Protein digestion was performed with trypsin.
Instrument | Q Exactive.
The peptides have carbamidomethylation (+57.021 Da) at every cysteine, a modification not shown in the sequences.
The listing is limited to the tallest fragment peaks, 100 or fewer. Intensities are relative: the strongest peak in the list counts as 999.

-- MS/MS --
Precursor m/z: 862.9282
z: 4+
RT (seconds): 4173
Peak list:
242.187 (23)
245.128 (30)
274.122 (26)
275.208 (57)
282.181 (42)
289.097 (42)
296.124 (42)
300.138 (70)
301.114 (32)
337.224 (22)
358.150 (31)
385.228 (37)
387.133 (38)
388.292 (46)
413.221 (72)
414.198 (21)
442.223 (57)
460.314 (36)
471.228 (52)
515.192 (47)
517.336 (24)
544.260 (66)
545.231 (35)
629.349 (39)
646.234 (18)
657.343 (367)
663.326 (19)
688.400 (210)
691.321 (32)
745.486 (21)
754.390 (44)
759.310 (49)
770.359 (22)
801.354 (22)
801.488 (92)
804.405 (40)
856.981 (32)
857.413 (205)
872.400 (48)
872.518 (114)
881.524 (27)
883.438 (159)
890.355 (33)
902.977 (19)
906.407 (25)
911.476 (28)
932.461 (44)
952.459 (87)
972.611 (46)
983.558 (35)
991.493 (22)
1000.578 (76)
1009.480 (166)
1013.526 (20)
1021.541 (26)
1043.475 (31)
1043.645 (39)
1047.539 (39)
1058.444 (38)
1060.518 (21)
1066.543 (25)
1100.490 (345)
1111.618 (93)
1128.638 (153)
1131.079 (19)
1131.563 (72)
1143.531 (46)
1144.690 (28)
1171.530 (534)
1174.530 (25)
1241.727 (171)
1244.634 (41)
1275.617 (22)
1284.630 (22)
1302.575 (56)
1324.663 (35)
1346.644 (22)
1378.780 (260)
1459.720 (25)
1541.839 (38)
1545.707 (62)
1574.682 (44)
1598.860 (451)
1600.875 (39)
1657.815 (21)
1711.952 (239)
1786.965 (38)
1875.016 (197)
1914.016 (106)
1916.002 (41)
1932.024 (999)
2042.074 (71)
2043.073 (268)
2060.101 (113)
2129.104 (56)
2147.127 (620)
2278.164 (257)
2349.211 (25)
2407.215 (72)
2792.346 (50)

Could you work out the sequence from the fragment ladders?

The precursor ion (m/z 862.9282, charge 4+) has a neutral mass of 3447.684 Da.

y ladder (C-terminus first), start = water + proton (19.018):
y2 275.208: +256.190 = a gap consistent with K + K
y3 388.292: +113.084 = L/I
y4 517.336: +129.044 = E
y6 688.400: +171.064 = tentatively G + N, order unknown
y7 801.488: +113.088 = L/I
y8 872.518: +71.030 = A
y9 1000.578: +128.060 = Q
y10 1128.638: +128.060 = Q
y11 1241.727: +113.089 = L/I
y12 1378.780: +137.053 = H
y13 1541.839: +163.059 = Y
y14 1598.860: +57.021 = G
y15 1711.952: +113.092 = L/I
y16 1875.016: +163.064 = Y
y17 1932.024: +57.008 = G
y18 2060.101: +128.077 = Q
y19 2147.127: +87.026 = S
y20 2278.164: +131.037 = M
y21 2349.211: +71.047 = A
y(n) 2792.346: +443.135 = residues not identified by this step
Spacing between the final y ion and MH+: 656.34 = residues not identified by this step

The b ions, taken from the N-terminus, build up from a proton (1.007):
b(n) 282.181: +281.174 = residues not identified by this step
b(n) 413.221: +131.040 = M
b(n) 657.343: +244.122 = tentatively F + P, or L/I + M, order unknown
b(n) 754.390: +97.047 = P
b(n) 883.438: +129.048 = E
b(n) 1043.475: +160.037 = C(+57.02)
b(n) 1100.490: +57.015 = G
b(n) 1171.530: +71.040 = A
b(n) 1302.575: +131.045 = M
b(n) 1574.682: +272.107 = residues not identified by this step

What the steps support is [281.174 Da]M[244.122 Da]PECGAMSQGYLGYHLQQAL[171.064 Da]EL[256.190 Da]; they leave the rest open. Leu and Ile weigh the same, so both are written L.

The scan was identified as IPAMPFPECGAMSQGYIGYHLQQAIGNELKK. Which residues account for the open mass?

The gap of 281.174 is IPA, calculated 281.174.
The gap of 244.122 is PF, calculated 244.121.
The gap of 171.064 is GN, calculated 171.064.
The gap of 256.190 is KK, calculated 256.190.
Total: 3447.678 Da calculated, 3447.684 Da from the precursor.

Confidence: confident
Labelled peaks: 1932.02 (y17); 2147.13 (y19); 1171.53 (b11); 1598.86 (y14); 657.34 (b6); 1100.49 (b10); 2043.07 (y18-NH3); 1378.78 (y12); 2278.16 (y20); 1711.95 (y15); 688.40 (y6); 1875.02 (y16); 1241.73 (y11); 883.44 (b8); 1128.64 (y10); 872.52 (y8); 2060.10 (y18); 1914.02 (y17-H2O); 1111.62 (y10-NH3); 801.49 (y7); 1000.58 (y9); 413.22 (b4); 2042.07 (y18-H2O); 300.14 (internal PAM); 544.26 (internal PAMPF); 275.21 (y2); 2129.10 (y19-H2O); 1302.58 (b12); 471.23 (internal PFPE); 2792.35 (y25); 515.19 (internal PECGA); 1143.53 (a11); 388.29 (y3); 754.39 (b7); 1574.68 (b15); 289.10 (internal CGA); 282.18 (b3); 629.35 (a6); 387.13 (internal PEC); 1541.84 (y13); 385.23 (a4); 983.56 (y9-NH3); 301.11 (internal GNE); 358.15 (internal GYH); 1043.48 (b9); 245.13 (internal PF); 1021.54 (y18-H2O++); 2349.21 (y21); 517.34 (y4); 242.19 (internal LK); 414.20 (internal IGNE); 1131.08 (y20-NH3++); 646.23 (internal PECGAM)